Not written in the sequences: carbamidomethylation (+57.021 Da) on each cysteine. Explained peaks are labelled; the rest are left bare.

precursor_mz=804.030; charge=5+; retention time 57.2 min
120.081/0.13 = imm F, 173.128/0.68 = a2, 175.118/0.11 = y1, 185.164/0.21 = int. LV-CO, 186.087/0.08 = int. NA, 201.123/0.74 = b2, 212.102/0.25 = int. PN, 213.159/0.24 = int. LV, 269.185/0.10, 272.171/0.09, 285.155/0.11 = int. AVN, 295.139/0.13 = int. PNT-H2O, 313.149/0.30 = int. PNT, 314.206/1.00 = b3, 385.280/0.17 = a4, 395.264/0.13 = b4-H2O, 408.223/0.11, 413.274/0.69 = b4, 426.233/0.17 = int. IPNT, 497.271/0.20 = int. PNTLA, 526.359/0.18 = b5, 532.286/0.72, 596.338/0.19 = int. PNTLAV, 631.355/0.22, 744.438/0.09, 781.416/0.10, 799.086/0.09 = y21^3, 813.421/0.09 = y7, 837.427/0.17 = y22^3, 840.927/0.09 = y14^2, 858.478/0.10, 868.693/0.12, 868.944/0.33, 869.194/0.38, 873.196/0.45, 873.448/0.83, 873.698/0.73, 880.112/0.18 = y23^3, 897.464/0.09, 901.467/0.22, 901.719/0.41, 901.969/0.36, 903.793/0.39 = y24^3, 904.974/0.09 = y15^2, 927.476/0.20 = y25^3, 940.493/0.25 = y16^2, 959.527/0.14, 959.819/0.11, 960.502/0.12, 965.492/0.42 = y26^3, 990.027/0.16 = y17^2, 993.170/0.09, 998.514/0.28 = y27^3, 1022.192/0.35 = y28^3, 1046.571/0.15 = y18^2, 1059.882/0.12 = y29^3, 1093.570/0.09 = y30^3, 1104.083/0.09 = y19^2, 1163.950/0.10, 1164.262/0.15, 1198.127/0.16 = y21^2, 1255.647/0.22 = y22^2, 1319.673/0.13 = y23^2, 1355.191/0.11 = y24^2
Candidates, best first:
- SLLVIPNTLAVNAAQDSTDLVAKLRAFHNEAQVNPER as its M+1 isotope, probability 0.70
- SLLVIPN(+0.98)TLAVNAAQDSTDLVAKLRAFHNEAQVNPER, probability 0.10
- SLLVIPNTLAVN(+0.98)AAQDSTDLVAKLRAFHNEAQVNPER, probability 0.05
Protein: T-complex protein 1 subunit alpha (TCP1, P17987)
Protein positions: 444-480
Taxon: Homo sapiens

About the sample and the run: The analysed material came from Homo sapiens. The protease here was trypsin. Precursors were fragmented using HCD.